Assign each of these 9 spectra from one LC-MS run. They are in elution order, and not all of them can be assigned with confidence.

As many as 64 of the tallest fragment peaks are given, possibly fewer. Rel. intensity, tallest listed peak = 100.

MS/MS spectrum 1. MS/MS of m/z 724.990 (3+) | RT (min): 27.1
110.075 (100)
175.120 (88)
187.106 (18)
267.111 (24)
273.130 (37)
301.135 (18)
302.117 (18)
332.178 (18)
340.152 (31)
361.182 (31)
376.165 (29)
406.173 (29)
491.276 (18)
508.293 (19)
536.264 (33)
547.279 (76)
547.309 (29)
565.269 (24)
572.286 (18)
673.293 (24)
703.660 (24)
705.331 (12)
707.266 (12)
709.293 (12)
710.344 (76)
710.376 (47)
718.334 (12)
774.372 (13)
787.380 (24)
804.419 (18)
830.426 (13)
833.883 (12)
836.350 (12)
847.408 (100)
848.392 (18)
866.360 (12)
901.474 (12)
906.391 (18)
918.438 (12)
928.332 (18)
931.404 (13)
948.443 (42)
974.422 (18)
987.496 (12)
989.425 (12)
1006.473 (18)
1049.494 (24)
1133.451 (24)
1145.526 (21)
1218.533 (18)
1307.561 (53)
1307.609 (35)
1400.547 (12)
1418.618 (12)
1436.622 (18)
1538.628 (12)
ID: PGM[Oxidation]GQLHEGSNTTHYSVADR (probable, 95%)
Bond coverage: 10 of 19; Order not fixed by the main ion series: P1-M3, G4-H7, G9-N11, S16-V17, A18-D19
Fragment assignments: 175.120 y1, 302.117 b3, 361.182 y3, 547.279 y5, 703.660 parent-64^3+, 710.344 y6, 847.408 y7, 906.391 b9-17, 948.443 y8, 1049.494 y9, 1145.526 y10-18, 1307.609 y12, 1418.618 y13-18, 1436.622 y13

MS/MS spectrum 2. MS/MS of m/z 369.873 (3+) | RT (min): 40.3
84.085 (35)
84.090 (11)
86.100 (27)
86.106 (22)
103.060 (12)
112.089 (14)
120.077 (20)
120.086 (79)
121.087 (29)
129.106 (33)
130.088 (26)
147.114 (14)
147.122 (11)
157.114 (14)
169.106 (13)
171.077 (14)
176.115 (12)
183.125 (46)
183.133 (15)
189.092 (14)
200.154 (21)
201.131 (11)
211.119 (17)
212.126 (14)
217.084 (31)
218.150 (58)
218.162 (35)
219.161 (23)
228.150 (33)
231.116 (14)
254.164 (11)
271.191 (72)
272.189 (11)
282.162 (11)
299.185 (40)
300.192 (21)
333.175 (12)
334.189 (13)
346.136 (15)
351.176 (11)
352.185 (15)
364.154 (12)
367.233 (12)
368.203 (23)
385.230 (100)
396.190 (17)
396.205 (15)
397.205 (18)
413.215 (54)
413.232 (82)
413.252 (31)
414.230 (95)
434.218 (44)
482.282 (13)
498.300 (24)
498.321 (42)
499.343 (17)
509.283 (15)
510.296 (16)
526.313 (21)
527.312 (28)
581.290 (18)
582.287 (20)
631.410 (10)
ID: RAANLFTDAK with an M+1 precursor (secure, 99%)
Bond coverage: 8 of 9; Order not fixed by the main ion series: R1-A2
Fragment assignments: 86.100 immonium L/I, 112.089 immonium R-17, 130.088 y1-17, 147.114 y1, 200.154 a2, 211.119 b2-17, 218.150 y2, 228.150 b2, 271.191 a3, 282.162 b3-17, 299.185 b3, 333.175 y3, 364.154 int. FTD, 385.230 a4, 396.205 b4-17, 413.232 b4, 434.218 y4, 498.321 a5, 509.283 b5-17, 526.313 b5, 527.312 b5 iso1, 581.290 y5

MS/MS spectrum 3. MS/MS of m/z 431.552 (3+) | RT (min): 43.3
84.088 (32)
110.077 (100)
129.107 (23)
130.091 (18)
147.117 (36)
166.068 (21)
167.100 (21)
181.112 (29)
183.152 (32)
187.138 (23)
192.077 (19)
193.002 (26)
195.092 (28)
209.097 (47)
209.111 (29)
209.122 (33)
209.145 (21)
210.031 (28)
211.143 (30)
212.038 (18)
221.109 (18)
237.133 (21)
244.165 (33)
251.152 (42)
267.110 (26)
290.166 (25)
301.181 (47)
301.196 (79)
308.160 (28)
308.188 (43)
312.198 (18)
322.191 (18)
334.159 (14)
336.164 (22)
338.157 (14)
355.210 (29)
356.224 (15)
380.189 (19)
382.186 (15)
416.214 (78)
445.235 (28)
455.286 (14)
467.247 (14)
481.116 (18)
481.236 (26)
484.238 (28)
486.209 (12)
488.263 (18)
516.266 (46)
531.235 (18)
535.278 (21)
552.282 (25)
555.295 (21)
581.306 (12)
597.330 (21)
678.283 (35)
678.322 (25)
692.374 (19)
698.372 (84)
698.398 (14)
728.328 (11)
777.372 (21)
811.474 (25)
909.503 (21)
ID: AHLGHVFN[Deamidated]DGPK (secure, 98%)
Bond coverage: 6 of 11; From protein: Peptide methionine sulfoxide reductase MsrA/MsrB (msrAB, O25011); Order not fixed by the main ion series: A1-L3, G4-H5, D9-G10, P11-K12
Fragment assignments: 181.112 a2, 244.165 y2, 322.191 b3, 380.189 y7-18^2+, 416.214 y4, 516.266 b5, 531.235 y5, 597.330 b6-18, 678.322 y6, 777.372 y7

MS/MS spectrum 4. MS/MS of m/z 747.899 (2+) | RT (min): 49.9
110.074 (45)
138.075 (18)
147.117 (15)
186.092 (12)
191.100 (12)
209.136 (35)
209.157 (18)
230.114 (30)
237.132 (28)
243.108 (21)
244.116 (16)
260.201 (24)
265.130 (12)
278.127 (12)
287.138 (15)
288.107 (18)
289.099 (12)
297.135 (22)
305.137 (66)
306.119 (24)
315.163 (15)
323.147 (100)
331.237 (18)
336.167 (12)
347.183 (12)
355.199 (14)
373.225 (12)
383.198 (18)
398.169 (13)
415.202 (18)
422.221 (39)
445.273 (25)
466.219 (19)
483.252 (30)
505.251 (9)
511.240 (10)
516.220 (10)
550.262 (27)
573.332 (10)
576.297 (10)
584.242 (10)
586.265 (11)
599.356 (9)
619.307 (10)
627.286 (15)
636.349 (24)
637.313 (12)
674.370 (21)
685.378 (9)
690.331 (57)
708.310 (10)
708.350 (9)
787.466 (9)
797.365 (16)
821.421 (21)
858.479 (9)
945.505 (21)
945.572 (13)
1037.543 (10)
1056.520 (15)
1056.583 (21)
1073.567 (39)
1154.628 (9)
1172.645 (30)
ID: NAHVQSALTQNALK (secure, 99%)
Bond coverage: 9 of 13; From protein: Flagellin A (flaA, P0A0S1); Order not fixed by the main ion series: N1-H3, Q5-S6, L13-K14
Fragment assignments: 260.201 y2, 305.137 b3-18, 306.119 b3-17, 323.147 b3, 331.237 y3, 422.221 b4, 445.273 y4, 573.332 y5, 619.307 b6-18, 637.313 b6, 674.370 y6, 690.331 b7-18, 708.350 b7, 787.466 y7, 821.421 b8, 1056.583 y10-17, 1172.645 y11

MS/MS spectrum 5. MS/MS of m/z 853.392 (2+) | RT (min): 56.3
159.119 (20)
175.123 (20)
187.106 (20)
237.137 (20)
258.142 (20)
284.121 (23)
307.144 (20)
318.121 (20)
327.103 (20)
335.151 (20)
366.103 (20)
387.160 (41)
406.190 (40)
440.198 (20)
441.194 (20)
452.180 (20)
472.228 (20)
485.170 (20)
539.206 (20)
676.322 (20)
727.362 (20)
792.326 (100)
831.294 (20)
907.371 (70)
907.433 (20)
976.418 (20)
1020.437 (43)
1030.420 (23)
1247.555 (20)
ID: SVANSNIIN[Deamidated]GNNTAC[Carbamidomethyl]R (probable, 90%)
Bond coverage: 8 of 15; Order not fixed by the main ion series: S1-V2, N4-S5, N6-I7, G10-T13, C15-R16
Fragment assignments: 187.106 b2, 258.142 b3, 318.121 y2-17, 335.151 y2, 387.160 int. ANSN, 406.190 y3, 792.326 y7, 907.371 y8, 1020.437 y9, 1247.555 y11

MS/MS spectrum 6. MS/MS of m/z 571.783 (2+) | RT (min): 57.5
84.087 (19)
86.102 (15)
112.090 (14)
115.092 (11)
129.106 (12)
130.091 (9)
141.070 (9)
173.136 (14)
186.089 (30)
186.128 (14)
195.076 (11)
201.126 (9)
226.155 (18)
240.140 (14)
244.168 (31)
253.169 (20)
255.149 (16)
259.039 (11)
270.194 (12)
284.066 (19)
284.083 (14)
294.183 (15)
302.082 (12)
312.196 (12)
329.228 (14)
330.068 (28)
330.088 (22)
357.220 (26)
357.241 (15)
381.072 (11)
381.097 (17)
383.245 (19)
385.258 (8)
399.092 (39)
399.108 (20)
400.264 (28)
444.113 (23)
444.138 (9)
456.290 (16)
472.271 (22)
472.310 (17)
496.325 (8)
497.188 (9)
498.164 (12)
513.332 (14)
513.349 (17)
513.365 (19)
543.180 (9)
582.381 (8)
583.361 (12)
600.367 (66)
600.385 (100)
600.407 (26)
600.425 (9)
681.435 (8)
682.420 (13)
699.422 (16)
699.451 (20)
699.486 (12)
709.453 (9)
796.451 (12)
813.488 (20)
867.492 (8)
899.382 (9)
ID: C[Pyro-carbamidomethyl]DANVSIRPK (favoured, 75%); else anything else (outside chance, 25%)
Fragment assignments: 226.155 y2-18, 244.168 y2, 259.039 b2, 302.082 a3, 357.220 int. SIR, 383.245 y3-17, 400.264 y3, 444.113 b4, 456.290 int. VSIR, 496.325 y4-17, 513.349 y4, 543.180 b5, 582.381 y5-18, 583.361 y5-17, 600.385 y5, 681.435 y6-18, 682.420 y6-17, 699.451 y6, 813.488 y7, 867.492 y8-17

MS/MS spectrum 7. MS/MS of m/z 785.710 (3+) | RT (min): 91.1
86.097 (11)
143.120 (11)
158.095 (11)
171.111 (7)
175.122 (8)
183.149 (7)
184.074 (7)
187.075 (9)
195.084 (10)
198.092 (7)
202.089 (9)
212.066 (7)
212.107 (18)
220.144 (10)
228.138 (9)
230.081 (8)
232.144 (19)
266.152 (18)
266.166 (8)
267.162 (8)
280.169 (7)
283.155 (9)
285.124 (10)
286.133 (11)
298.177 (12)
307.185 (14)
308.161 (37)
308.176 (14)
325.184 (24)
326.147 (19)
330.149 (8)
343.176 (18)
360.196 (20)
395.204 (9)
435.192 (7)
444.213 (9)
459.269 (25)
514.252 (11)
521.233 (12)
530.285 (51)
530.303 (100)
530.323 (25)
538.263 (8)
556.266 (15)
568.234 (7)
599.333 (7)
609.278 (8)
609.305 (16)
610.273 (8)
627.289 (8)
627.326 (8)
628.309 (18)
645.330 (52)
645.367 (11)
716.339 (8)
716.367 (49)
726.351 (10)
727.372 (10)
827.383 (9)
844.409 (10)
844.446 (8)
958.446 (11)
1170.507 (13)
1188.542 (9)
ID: NPISGSAVNSAGIDNNQAN[Deamidated]AVQGR (probable, 90%)
Bond coverage: 10 of 23; From protein: Outer membrane protein (BB406_06475, A0AAE5U887); Order not fixed by the main ion series: N1-P2, S4-S6, A7-Q17
Fragment assignments: 86.097 immonium L/I, 158.095 y1-17, 171.111 int. AV, 175.122 y1, 212.107 b2, 232.144 y2, 298.177 int. PIS, 308.161 b3-17, 325.184 b3, 343.176 y3-17, 360.196 y3, 459.269 y4, 530.303 y5, 538.263 b6-18, 556.266 b6, 609.305 b7-18, 610.273 b7-17, 628.309 y6-17, 645.330 y6, 716.367 y7, 1170.507 y11-17

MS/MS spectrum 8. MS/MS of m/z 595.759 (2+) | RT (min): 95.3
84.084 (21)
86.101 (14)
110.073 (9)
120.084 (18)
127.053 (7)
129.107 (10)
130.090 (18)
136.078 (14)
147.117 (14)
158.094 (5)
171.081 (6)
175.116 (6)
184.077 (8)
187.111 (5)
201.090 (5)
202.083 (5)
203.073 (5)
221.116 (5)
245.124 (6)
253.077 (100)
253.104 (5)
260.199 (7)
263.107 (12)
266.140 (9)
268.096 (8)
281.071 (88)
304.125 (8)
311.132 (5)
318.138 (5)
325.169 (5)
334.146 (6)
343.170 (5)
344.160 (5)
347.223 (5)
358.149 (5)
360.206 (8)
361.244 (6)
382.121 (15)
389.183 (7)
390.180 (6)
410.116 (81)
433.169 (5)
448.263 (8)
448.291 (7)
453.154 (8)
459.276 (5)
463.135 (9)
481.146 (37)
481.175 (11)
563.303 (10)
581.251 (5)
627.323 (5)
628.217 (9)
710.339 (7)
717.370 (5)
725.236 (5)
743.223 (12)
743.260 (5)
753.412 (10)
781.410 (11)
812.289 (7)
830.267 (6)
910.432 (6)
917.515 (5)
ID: C[Pyro-carbamidomethyl]HEAFDSTLK (favoured, 65%); else anything else (outside chance, 35%)
Fragment assignments: 110.073 immonium H, 253.077 a2, 260.199 y2, 281.071 b2, 361.244 y3, 382.121 a3, 410.116 b3, 453.154 a4, 463.135 b4-18, 481.146 b4, 563.303 y5, 628.217 b5, 725.236 b6-18, 743.260 b6, 781.410 y7, 830.267 b7

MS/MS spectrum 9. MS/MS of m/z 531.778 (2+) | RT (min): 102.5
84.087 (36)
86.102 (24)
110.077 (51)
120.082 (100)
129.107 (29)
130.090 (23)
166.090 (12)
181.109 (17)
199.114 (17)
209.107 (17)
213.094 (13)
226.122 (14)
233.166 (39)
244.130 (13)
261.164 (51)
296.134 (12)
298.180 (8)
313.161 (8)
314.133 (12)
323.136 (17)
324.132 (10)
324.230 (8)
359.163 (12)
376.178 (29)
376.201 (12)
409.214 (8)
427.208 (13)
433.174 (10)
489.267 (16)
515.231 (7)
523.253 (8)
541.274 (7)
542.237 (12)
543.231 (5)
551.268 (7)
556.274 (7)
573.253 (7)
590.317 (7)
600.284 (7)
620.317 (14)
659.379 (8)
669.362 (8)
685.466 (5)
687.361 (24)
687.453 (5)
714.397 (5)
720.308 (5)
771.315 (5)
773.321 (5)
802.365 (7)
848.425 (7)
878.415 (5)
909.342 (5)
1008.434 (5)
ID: FLDPTLNN[Deamidated]K (uncertain, 60%); else FLDPTLN[Deamidated]NK (outside chance, 35%)
Localization is not certain.
From protein: Membrane protein insertase YidC (yidC, O25989)
Fragment assignments under the best match: 120.082 immonium F, 233.166 a2, 244.130 y2-18, 261.164 b2, 314.133 int. DPT, 359.163 y3-17, 376.178 y3, 489.267 y4, 556.274 b5-18, 590.317 y5, 659.379 a6, 669.362 b6-18, 687.361 b6

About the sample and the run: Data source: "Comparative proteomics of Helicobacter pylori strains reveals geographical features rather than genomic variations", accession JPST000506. Experimental condition: organism: Helicobacter pylori. The peptides come from proteins digested with trypsin.